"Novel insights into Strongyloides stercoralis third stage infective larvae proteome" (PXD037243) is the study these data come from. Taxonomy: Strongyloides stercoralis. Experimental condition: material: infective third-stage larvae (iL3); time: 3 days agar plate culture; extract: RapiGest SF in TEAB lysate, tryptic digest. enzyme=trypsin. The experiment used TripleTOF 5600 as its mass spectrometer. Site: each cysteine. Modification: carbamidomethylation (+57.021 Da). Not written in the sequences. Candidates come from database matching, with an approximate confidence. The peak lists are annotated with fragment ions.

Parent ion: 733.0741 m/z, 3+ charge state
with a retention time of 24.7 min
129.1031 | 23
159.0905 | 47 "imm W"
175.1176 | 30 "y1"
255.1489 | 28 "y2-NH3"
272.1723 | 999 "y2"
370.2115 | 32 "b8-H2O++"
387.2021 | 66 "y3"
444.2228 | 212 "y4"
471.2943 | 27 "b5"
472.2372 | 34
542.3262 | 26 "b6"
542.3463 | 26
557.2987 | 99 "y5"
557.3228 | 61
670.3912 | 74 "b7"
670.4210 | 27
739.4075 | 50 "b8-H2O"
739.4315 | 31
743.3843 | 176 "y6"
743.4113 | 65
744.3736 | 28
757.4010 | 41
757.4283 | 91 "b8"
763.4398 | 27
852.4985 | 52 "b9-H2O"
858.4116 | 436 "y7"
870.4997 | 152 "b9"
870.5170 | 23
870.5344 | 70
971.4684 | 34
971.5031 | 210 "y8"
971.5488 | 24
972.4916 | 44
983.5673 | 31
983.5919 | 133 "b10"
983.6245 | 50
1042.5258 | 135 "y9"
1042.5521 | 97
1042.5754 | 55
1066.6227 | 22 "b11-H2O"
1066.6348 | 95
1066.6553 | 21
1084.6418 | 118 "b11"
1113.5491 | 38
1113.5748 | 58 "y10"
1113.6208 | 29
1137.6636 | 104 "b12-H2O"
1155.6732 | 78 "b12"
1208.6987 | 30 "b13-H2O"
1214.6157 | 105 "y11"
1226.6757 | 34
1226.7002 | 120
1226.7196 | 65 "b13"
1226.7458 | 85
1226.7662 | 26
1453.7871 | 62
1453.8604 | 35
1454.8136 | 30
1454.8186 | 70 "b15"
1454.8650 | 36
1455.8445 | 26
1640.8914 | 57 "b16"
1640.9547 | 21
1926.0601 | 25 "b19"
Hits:
#1 KALSAAQSLLTAALDWLGDPR: 0.99
Monoisotopic mass: 2196.1903 Da; Error: +4.6 ppm; Cleavages seen: 16 of 20; Neutral mass: 2196.200 Da